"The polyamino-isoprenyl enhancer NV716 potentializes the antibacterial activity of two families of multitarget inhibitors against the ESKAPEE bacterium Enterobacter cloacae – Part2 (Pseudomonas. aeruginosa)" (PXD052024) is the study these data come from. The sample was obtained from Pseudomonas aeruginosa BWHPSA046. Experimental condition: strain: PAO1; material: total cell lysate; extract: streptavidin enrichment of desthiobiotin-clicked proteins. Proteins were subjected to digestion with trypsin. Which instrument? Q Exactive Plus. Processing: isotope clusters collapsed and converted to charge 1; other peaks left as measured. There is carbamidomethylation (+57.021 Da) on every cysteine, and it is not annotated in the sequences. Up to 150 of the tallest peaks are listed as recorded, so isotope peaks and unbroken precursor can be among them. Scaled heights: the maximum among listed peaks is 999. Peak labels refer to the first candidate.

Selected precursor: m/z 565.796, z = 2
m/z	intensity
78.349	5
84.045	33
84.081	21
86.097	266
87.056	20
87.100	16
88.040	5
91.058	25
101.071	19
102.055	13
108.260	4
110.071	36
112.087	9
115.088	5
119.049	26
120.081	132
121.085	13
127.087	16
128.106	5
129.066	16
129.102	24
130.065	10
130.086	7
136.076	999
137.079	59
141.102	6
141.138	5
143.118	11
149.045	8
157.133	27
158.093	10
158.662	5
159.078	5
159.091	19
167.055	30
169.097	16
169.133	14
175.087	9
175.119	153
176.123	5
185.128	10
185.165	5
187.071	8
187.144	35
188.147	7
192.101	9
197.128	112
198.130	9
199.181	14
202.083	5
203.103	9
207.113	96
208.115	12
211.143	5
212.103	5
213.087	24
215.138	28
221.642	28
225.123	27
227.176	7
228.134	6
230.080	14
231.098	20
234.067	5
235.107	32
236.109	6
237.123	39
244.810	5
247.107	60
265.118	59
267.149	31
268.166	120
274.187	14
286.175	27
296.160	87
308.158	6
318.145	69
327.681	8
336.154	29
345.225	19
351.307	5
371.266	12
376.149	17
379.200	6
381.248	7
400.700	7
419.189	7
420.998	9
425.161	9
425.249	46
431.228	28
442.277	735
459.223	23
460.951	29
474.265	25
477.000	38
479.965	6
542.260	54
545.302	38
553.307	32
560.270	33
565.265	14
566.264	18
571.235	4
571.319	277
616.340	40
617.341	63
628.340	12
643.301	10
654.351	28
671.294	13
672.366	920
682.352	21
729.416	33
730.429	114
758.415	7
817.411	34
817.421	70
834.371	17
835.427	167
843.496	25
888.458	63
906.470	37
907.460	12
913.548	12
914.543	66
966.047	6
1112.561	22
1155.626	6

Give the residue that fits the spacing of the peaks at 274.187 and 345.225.
For a gap of 71.038, the match is alanine (A), with residue mass 71.037.

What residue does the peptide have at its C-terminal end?
Arginine, written R.

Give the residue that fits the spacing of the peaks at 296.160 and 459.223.
Observed difference: 163.063. Matching residue: tyrosine (Y). Residue mass: 163.063.

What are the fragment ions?
y1 +R 175.12 | y2 +V 274.19 | y3 +A 345.23 | y4 +P 442.28 | y5 +E 571.32 | y6 +T 672.37 | y7 +Y 835.43 | y8 +A 906.47 | b2 +[Gln->pyro-Glu]-QI 225.12 | b3 +A 296.16 | b4 +Y 459.22 | b5 +T 560.27 | y1-NH3 158.09 | y4-NH3 425.25 | y5-H2O 553.31 | y6-H2O 654.35 | y6-H2O++ 327.68 | y7-H2O 817.42 | y8-H2O 888.46 | b2-H2O 207.11 | b5-H2O 542.26 | a1 84.05 | a2 197.13 | a3 268.17 | a4 431.23 | int(PA-CO) 141.10 | int(IA-CO) 157.13 | int(PA) 169.10 | int(IA) 185.13 | int(TE-CO) 203.10 | int(TE-H2O) 213.09 | int(TE) 231.10 | int(AY) 235.11 | int(YT-CO) 237.12 | int(YT-H2O) 247.11 | int(YT) 265.12 | int(AYT-H2O) 318.15 | int(AYT) 336.15 | imm(L/I) 86.10 | imm(Q) 101.07 | imm(E) 102.06 | imm(R-NH3) 112.09 | imm(Y) 136.08 | imm(L/I) M+1 87.10 | imm(Y) M+1 137.08 | y1 M+1 176.12 | a2 M+1 198.13 | b2-H2O M+1 208.12 | int(AY) M+1 236.11

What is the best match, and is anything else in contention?
[Gln->pyro-Glu]-QIAYTEPAVR - almost certain

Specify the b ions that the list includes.
b2, b3, b4 and b5.

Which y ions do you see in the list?
y1, y2, y3, y4, y5, y6, y7 and y8.

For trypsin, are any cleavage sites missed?
No missed sites.